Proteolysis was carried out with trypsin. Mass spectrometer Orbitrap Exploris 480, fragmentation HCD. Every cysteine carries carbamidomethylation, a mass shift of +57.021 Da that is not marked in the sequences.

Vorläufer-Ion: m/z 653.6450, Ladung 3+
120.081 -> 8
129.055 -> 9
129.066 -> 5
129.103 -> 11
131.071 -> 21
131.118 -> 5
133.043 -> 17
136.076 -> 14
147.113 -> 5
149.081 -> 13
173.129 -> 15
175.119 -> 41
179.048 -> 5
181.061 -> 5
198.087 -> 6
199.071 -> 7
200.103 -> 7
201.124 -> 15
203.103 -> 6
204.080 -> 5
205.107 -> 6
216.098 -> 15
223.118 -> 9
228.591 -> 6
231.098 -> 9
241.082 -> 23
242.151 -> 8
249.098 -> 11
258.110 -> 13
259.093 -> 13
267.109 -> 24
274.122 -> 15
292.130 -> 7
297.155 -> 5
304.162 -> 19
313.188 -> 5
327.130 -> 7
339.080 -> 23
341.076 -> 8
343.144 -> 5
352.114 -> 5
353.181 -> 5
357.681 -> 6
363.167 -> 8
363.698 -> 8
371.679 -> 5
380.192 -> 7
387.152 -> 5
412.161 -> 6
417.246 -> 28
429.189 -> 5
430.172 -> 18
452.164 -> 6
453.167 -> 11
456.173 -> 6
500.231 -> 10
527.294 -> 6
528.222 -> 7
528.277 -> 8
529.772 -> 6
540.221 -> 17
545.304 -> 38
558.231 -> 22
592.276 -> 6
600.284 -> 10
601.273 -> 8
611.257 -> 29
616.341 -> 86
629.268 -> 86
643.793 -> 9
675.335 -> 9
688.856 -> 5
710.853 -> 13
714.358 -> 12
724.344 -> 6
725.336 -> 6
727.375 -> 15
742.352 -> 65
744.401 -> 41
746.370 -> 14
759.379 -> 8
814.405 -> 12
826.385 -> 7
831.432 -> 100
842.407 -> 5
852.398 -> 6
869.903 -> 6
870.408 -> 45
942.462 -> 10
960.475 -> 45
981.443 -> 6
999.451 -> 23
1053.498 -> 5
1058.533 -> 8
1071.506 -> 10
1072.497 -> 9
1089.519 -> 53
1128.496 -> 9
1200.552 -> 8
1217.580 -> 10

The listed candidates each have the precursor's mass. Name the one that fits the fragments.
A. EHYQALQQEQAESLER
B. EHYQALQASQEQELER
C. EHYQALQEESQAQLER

C, namely EHYQALQEESQAQLER.

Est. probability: 0.99
Annotated peaks: y1 175.12 | y2 304.16 | y3 417.25 | y4 545.30 | y5 616.34 | y6 744.40 | y7 831.43 | y8 960.48 | y9 1089.52 | y10 1217.58 | b2 267.11 | b3 430.17 | b4 558.23 | b5 629.27 | b6 742.35 | b6++ 371.68 | b7 870.41 | b8 999.45 | b8++ 500.23 | b9 1128.50 | y4-H2O 527.29 | y4-NH3 528.28 | y6-NH3 727.38 | y6-H2O++ 363.70 | y7-NH3 814.41 | y8-H2O 942.46 | y9-H2O 1071.51 | y9-NH3 1072.50 | y10-NH3 1200.55 | y10-H2O++ 600.28 | b2-H2O 249.10 | b3-H2O 412.16 | b4-H2O 540.22 | b5-H2O 611.26 | b6-H2O 724.34 | b6-NH3++ 363.17 | b7-H2O 852.40 | b8-H2O 981.44 | a5 601.27 | a6 714.36 | internal SQ-H2O 198.09 | internal QA 200.10 | internal SQ 216.10 | internal EE-CO 231.10 | internal EE-H2O 241.08 | internal LQ 242.15 | internal QE 258.11 | internal EE 259.09 | internal YQ 292.13 | internal QAL 313.19 | internal QEE 387.15 | internal HYQ 429.19 | imm. Y 136.08